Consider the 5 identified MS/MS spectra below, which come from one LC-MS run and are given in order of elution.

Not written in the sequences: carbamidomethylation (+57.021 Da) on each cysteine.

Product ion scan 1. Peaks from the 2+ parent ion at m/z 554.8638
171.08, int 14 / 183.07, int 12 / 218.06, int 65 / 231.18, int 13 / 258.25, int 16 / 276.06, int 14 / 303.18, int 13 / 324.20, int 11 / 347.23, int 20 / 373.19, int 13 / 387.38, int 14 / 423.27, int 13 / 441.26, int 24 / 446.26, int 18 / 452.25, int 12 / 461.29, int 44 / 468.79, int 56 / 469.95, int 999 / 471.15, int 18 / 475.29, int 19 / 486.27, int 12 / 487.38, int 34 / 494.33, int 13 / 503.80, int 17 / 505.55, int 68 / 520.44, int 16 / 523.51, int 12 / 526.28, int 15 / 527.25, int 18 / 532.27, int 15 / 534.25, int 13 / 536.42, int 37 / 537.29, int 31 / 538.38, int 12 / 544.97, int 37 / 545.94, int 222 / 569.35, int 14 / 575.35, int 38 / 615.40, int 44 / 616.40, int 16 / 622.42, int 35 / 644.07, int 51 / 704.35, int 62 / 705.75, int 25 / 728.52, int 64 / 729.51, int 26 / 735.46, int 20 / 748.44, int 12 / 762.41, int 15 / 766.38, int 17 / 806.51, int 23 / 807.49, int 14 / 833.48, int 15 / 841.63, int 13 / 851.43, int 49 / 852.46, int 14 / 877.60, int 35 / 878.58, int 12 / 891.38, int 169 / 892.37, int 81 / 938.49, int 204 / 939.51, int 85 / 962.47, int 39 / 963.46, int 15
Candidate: VAPIIQALKR
P(correct): 0.99
Alternative assignments: none in contention
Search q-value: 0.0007; From protein: Imidazolonepropionase-like amidohydrolase (HNR31_003324, A0A7W0C0Y3); Taxon: Thermaerobacillus caldiproteolyticus; Observed mass: 1107.713 Da
Assigned peaks:
171.08, int 14 [unassigned] / 183.07, int 12 [unassigned] / 218.06, int 65 [unassigned] / 231.18, int 13 [unassigned] / 258.25, int 16 [unassigned] / 276.06, int 14 [unassigned] / 303.18, int 13 [unassigned] / 324.20, int 11 [unassigned] / 347.23, int 20 [unassigned] / 373.19, int 13 [unassigned] / 387.38, int 14 [unassigned] / 423.27, int 13 [unassigned] / 441.26, int 24 [unassigned] / 446.26, int 18 [unassigned] / 452.25, int 12 [unassigned] / 461.29, int 44 [unassigned] / 468.79, int 56 [unassigned] / 469.95, int 999 [y8^2+] / 471.15, int 18 [unassigned] / 475.29, int 19 [unassigned] / 486.27, int 12 [unassigned] / 487.38, int 34 [y4] / 494.33, int 13 [unassigned] / 503.80, int 17 [unassigned] / 505.55, int 68 [y9^2+] / 520.44, int 16 [unassigned] / 523.51, int 12 [unassigned] / 526.28, int 15 [unassigned] / 527.25, int 18 [unassigned] / 532.27, int 15 [unassigned] / 534.25, int 13 [unassigned] / 536.42, int 37 [unassigned] / 537.29, int 31 [unassigned] / 538.38, int 12 [unassigned] / 544.97, int 37 [unassigned] / 545.94, int 222 [prec-H2O^2+] / 569.35, int 14 [unassigned] / 575.35, int 38 [unassigned] / 615.40, int 44 [y5] / 616.40, int 16 [y5 isotope] / 622.42, int 35 [b6] / 644.07, int 51 [unassigned] / 704.35, int 62 [unassigned] / 705.75, int 25 [unassigned] / 728.52, int 64 [y6] / 729.51, int 26 [y6 isotope] / 735.46, int 20 [unassigned] / 748.44, int 12 [unassigned] / 762.41, int 15 [unassigned] / 766.38, int 17 [unassigned] / 806.51, int 23 [b8] / 807.49, int 14 [b8 isotope] / 833.48, int 15 [unassigned] / 841.63, int 13 [unassigned] / 851.43, int 49 [unassigned] / 852.46, int 14 [unassigned] / 877.60, int 35 [unassigned] / 878.58, int 12 [unassigned] / 891.38, int 169 [unassigned] / 892.37, int 81 [unassigned] / 938.49, int 204 [y8] / 939.51, int 85 [y8 isotope] / 962.47, int 39 [unassigned] / 963.46, int 15 [unassigned]

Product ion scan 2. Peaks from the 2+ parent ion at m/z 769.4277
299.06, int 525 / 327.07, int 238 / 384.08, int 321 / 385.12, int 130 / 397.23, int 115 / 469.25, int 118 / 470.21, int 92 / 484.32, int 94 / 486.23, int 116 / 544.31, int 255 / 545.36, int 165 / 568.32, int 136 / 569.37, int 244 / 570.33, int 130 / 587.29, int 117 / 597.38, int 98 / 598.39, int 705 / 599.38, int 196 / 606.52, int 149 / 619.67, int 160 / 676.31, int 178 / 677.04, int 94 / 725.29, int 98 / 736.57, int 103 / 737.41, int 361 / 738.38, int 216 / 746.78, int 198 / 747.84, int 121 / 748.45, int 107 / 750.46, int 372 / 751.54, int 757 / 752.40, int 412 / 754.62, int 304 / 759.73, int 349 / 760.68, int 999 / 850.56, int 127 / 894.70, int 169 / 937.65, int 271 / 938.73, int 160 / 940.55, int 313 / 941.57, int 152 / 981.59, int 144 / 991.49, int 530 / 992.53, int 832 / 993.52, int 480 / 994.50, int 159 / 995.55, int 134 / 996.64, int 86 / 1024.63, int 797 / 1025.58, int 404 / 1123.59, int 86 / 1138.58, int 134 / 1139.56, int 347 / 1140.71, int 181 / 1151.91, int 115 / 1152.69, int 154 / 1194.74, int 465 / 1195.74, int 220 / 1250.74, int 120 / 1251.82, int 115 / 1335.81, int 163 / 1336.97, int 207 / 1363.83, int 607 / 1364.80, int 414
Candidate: YYGISSIRPNVIR
P(correct): 0.99
Alternative assignments: none in contention
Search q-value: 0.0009; From protein: Aryl-alcohol dehydrogenase-like predicted oxidoreductase (HNR31_000086, A0A7V9Z3F8); Taxon: Thermaerobacillus caldiproteolyticus; Observed mass: 1536.841 Da
Assigned peaks:
299.06, int 525 [a2] / 327.07, int 238 [b2] / 384.08, int 321 [b3] / 385.12, int 130 [unassigned] / 397.23, int 115 [unassigned] / 469.25, int 118 [a4] / 470.21, int 92 [unassigned] / 484.32, int 94 [y4-NH3] / 486.23, int 116 [unassigned] / 544.31, int 255 [unassigned] / 545.36, int 165 [unassigned] / 568.32, int 136 [unassigned] / 569.37, int 244 [unassigned] / 570.33, int 130 [unassigned] / 587.29, int 117 [unassigned] / 597.38, int 98 [unassigned] / 598.39, int 705 [y5] / 599.38, int 196 [y5 isotope] / 606.52, int 149 [y11^2+] / 619.67, int 160 [unassigned] / 676.31, int 178 [unassigned] / 677.04, int 94 [unassigned] / 725.29, int 98 [unassigned] / 736.57, int 103 [unassigned] / 737.41, int 361 [unassigned] / 738.38, int 216 [unassigned] / 746.78, int 198 [unassigned] / 747.84, int 121 [unassigned] / 748.45, int 107 [unassigned] / 750.46, int 372 [unassigned] / 751.54, int 757 [unassigned] / 752.40, int 412 [unassigned] / 754.62, int 304 [y6] / 759.73, int 349 [unassigned] / 760.68, int 999 [prec-H2O^2+] / 850.56, int 127 [y7-NH3] / 894.70, int 169 [unassigned] / 937.65, int 271 [y8-NH3] / 938.73, int 160 [y8-NH3 isotope] / 940.55, int 313 [b8] / 941.57, int 152 [b8 isotope] / 981.59, int 144 [unassigned] / 991.49, int 530 [unassigned] / 992.53, int 832 [unassigned] / 993.52, int 480 [unassigned] / 994.50, int 159 [unassigned] / 995.55, int 134 [unassigned] / 996.64, int 86 [unassigned] / 1024.63, int 797 [unassigned] / 1025.58, int 404 [unassigned] / 1123.59, int 86 [unassigned] / 1138.58, int 134 [unassigned] / 1139.56, int 347 [unassigned] / 1140.71, int 181 [unassigned] / 1151.91, int 115 [unassigned] / 1152.69, int 154 [unassigned] / 1194.74, int 465 [unassigned] / 1195.74, int 220 [unassigned] / 1250.74, int 120 [b11] / 1251.82, int 115 [b11 isotope] / 1335.81, int 163 [unassigned] / 1336.97, int 207 [unassigned] / 1363.83, int 607 [b12] / 1364.80, int 414 [b12 isotope]

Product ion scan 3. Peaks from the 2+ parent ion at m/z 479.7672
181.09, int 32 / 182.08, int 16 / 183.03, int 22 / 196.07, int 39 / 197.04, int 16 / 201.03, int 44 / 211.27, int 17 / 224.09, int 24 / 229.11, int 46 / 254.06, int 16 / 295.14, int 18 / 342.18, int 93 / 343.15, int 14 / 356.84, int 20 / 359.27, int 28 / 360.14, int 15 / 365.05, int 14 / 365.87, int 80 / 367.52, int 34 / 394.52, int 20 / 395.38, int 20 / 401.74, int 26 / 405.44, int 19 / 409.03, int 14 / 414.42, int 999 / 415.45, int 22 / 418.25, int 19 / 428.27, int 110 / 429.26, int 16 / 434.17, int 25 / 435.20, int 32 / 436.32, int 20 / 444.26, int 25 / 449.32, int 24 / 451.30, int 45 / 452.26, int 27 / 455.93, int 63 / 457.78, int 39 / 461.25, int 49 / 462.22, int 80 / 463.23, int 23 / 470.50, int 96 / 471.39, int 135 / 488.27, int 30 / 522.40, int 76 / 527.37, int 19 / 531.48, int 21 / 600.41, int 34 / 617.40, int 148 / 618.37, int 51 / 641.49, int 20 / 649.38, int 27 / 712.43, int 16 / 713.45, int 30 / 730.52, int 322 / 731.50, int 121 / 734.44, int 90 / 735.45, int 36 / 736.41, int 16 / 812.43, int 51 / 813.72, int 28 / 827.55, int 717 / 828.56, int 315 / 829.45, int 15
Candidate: MPIEELVK
P(correct): 0.99
Alternative assignments: none in contention
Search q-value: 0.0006; From protein: Tripeptide aminopeptidase (HNR31_000117, A0A7V9Z3L8); Taxon: Thermaerobacillus caldiproteolyticus; Observed mass: 957.520 Da
Assigned peaks:
181.09, int 32 [unassigned] / 182.08, int 16 [unassigned] / 183.03, int 22 [unassigned] / 196.07, int 39 [unassigned] / 197.04, int 16 [unassigned] / 201.03, int 44 [unassigned] / 211.27, int 17 [unassigned] / 224.09, int 24 [unassigned] / 229.11, int 46 [b2] / 254.06, int 16 [unassigned] / 295.14, int 18 [unassigned] / 342.18, int 93 [b3] / 343.15, int 14 [unassigned] / 356.84, int 20 [unassigned] / 359.27, int 28 [y3] / 360.14, int 15 [unassigned] / 365.05, int 14 [unassigned] / 365.87, int 80 [y6^2+] / 367.52, int 34 [unassigned] / 394.52, int 20 [unassigned] / 395.38, int 20 [unassigned] / 401.74, int 26 [unassigned] / 405.44, int 19 [unassigned] / 409.03, int 14 [unassigned] / 414.42, int 999 [y7^2+] / 415.45, int 22 [unassigned] / 418.25, int 19 [unassigned] / 428.27, int 110 [unassigned] / 429.26, int 16 [unassigned] / 434.17, int 25 [unassigned] / 435.20, int 32 [unassigned] / 436.32, int 20 [unassigned] / 444.26, int 25 [unassigned] / 449.32, int 24 [unassigned] / 451.30, int 45 [unassigned] / 452.26, int 27 [unassigned] / 455.93, int 63 [unassigned] / 457.78, int 39 [unassigned] / 461.25, int 49 [unassigned] / 462.22, int 80 [unassigned] / 463.23, int 23 [unassigned] / 470.50, int 96 [unassigned] / 471.39, int 135 [unassigned] / 488.27, int 30 [y4] / 522.40, int 76 [unassigned] / 527.37, int 19 [unassigned] / 531.48, int 21 [unassigned] / 600.41, int 34 [unassigned] / 617.40, int 148 [y5] / 618.37, int 51 [y5 isotope] / 641.49, int 20 [unassigned] / 649.38, int 27 [unassigned] / 712.43, int 16 [unassigned] / 713.45, int 30 [unassigned] / 730.52, int 322 [y6] / 731.50, int 121 [y6 isotope] / 734.44, int 90 [unassigned] / 735.45, int 36 [unassigned] / 736.41, int 16 [unassigned] / 812.43, int 51 [b7] / 813.72, int 28 [unassigned] / 827.55, int 717 [y7] / 828.56, int 315 [y7 isotope] / 829.45, int 15 [unassigned]

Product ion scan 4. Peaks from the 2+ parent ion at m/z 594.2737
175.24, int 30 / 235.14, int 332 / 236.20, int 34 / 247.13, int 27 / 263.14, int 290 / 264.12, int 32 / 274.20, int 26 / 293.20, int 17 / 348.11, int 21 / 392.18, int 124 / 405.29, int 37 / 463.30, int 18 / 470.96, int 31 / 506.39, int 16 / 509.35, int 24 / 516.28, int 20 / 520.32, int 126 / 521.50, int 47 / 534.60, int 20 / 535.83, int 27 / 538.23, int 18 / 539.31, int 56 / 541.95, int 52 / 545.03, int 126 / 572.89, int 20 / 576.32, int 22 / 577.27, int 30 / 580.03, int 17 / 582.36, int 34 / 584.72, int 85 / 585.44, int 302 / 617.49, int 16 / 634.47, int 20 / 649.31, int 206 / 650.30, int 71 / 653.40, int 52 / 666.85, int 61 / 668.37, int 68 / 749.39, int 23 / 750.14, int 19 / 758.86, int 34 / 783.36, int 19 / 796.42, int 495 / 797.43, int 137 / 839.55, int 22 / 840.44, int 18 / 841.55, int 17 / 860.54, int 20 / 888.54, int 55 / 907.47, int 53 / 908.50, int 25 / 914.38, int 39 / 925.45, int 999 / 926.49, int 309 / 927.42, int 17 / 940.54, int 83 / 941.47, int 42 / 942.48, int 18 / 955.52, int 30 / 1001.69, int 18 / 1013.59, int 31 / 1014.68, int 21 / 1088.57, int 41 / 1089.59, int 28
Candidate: VYEFEDMVR
P(correct): 0.99
Alternative assignments: none in contention
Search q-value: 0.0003; From protein: Glutamate--tRNA ligase (gltX, A0A7V9Z9Y7); Taxon: Thermaerobacillus caldiproteolyticus; Observed mass: 1186.533 Da
Assigned peaks:
175.24, int 30 [y1] / 235.14, int 332 [a2] / 236.20, int 34 [unassigned] / 247.13, int 27 [unassigned] / 263.14, int 290 [b2] / 264.12, int 32 [unassigned] / 274.20, int 26 [y2] / 293.20, int 17 [unassigned] / 348.11, int 21 [unassigned] / 392.18, int 124 [b3] / 405.29, int 37 [y3] / 463.30, int 18 [unassigned] / 470.96, int 31 [unassigned] / 506.39, int 16 [unassigned] / 509.35, int 24 [unassigned] / 516.28, int 20 [unassigned] / 520.32, int 126 [y4] / 521.50, int 47 [y4 isotope] / 534.60, int 20 [unassigned] / 535.83, int 27 [unassigned] / 538.23, int 18 [unassigned] / 539.31, int 56 [b4] / 541.95, int 52 [unassigned] / 545.03, int 126 [y8^2+] / 572.89, int 20 [unassigned] / 576.32, int 22 [unassigned] / 577.27, int 30 [unassigned] / 580.03, int 17 [unassigned] / 582.36, int 34 [unassigned] / 584.72, int 85 [unassigned] / 585.44, int 302 [prec-H2O^2+] / 617.49, int 16 [unassigned] / 634.47, int 20 [unassigned] / 649.31, int 206 [y5] / 650.30, int 71 [unassigned] / 653.40, int 52 [unassigned] / 666.85, int 61 [unassigned] / 668.37, int 68 [b5] / 749.39, int 23 [unassigned] / 750.14, int 19 [unassigned] / 758.86, int 34 [unassigned] / 783.36, int 19 [b6] / 796.42, int 495 [y6] / 797.43, int 137 [y6 isotope] / 839.55, int 22 [unassigned] / 840.44, int 18 [unassigned] / 841.55, int 17 [unassigned] / 860.54, int 20 [unassigned] / 888.54, int 55 [unassigned] / 907.47, int 53 [y7-H2O] / 908.50, int 25 [unassigned] / 914.38, int 39 [b7] / 925.45, int 999 [y7] / 926.49, int 309 [y7 isotope] / 927.42, int 17 [unassigned] / 940.54, int 83 [unassigned] / 941.47, int 42 [unassigned] / 942.48, int 18 [unassigned] / 955.52, int 30 [unassigned] / 1001.69, int 18 [unassigned] / 1013.59, int 31 [b8] / 1014.68, int 21 [b8 isotope] / 1088.57, int 41 [y8] / 1089.59, int 28 [y8 isotope]

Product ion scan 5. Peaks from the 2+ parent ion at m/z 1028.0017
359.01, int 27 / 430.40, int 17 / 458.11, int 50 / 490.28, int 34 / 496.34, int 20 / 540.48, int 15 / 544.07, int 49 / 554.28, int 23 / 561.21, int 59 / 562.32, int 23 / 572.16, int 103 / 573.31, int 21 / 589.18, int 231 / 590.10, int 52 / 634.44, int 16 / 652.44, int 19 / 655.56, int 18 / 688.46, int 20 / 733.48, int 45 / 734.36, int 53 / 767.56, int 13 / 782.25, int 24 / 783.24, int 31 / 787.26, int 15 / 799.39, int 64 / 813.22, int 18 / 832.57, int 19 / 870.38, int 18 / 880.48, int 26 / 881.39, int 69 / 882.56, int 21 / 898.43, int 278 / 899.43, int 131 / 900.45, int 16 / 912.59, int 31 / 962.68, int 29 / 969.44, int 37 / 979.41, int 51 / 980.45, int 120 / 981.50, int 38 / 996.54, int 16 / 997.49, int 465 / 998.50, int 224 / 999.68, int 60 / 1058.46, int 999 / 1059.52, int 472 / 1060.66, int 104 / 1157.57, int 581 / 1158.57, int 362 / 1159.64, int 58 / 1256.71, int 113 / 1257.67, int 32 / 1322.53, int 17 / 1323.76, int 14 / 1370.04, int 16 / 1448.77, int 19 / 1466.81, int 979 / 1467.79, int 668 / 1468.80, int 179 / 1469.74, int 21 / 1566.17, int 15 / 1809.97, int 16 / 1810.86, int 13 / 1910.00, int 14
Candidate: MDENVPLVVPEVNEEDVK
P(correct): 0.99
Alternative assignments: none in contention
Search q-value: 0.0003; From protein: Aspartate-semialdehyde dehydrogenase (asd, A0A7W0BXE3); Taxon: Thermaerobacillus caldiproteolyticus; Observed mass: 2053.989 Da
Assigned peaks:
359.01, int 27 [unassigned] / 430.40, int 17 [unassigned] / 458.11, int 50 [unassigned] / 490.28, int 34 [y4] / 496.34, int 20 [unassigned] / 540.48, int 15 [unassigned] / 544.07, int 49 [unassigned] / 554.28, int 23 [unassigned] / 561.21, int 59 [a5] / 562.32, int 23 [unassigned] / 572.16, int 103 [b5-NH3] / 573.31, int 21 [b5-NH3 isotope] / 589.18, int 231 [b5] / 590.10, int 52 [b5 isotope] / 634.44, int 16 [unassigned] / 652.44, int 19 [unassigned] / 655.56, int 18 [unassigned] / 688.46, int 20 [unassigned] / 733.48, int 45 [y6] / 734.36, int 53 [y13^2+] / 767.56, int 13 [unassigned] / 782.25, int 24 [b7-NH3] / 783.24, int 31 [unassigned] / 787.26, int 15 [unassigned] / 799.39, int 64 [b7] / 813.22, int 18 [unassigned] / 832.57, int 19 [unassigned] / 870.38, int 18 [unassigned] / 880.48, int 26 [b8-H2O] / 881.39, int 69 [b8-NH3] / 882.56, int 21 [b8-NH3 isotope] / 898.43, int 278 [b8] / 899.43, int 131 [b8 isotope] / 900.45, int 16 [unassigned] / 912.59, int 31 [unassigned] / 962.68, int 29 [y17^2+] / 969.44, int 37 [a9] / 979.41, int 51 [b9-H2O] / 980.45, int 120 [b9-NH3] / 981.50, int 38 [b9-NH3 isotope] / 996.54, int 16 [unassigned] / 997.49, int 465 [b9] / 998.50, int 224 [b9 isotope] / 999.68, int 60 [unassigned] / 1058.46, int 999 [y9] / 1059.52, int 472 [y9 isotope] / 1060.66, int 104 [unassigned] / 1157.57, int 581 [y10] / 1158.57, int 362 [y10 isotope] / 1159.64, int 58 [unassigned] / 1256.71, int 113 [y11] / 1257.67, int 32 [y11 isotope] / 1322.53, int 17 [unassigned] / 1323.76, int 14 [unassigned] / 1370.04, int 16 [unassigned] / 1448.77, int 19 [y13-H2O] / 1466.81, int 979 [y13] / 1467.79, int 668 [y13 isotope] / 1468.80, int 179 [unassigned] / 1469.74, int 21 [unassigned] / 1566.17, int 15 [unassigned] / 1809.97, int 16 [unassigned] / 1810.86, int 13 [unassigned] / 1910.00, int 14 [unassigned]

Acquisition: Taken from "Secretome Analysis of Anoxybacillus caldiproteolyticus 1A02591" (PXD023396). Sample from Thermaerobacillus caldiproteolyticus. Secreted proteases of a thermophilic deep-sea hydrothermal vent bacterium were surveyed to understand its role in organic nitrogen degradation. The strain was grown in casein medium and the culture supernatant proteome was analysed in a single run. Experimental condition: strain: 1A02591; material: culture supernatant (secretome); medium: casein medium (0.3% casein, 0.2% yeast extract, artificial seawater, pH 7.5); time: 12 h growth at 55°C; extract: TCA/acetone precipitated proteins, trypsin digest; genome: JAEILW000000000. Enzyme used for proteolysis: trypsin. Instrument: LTQ Orbitrap Elite; fragmentation: CID. Fragment tolerance: 0.5 m/z.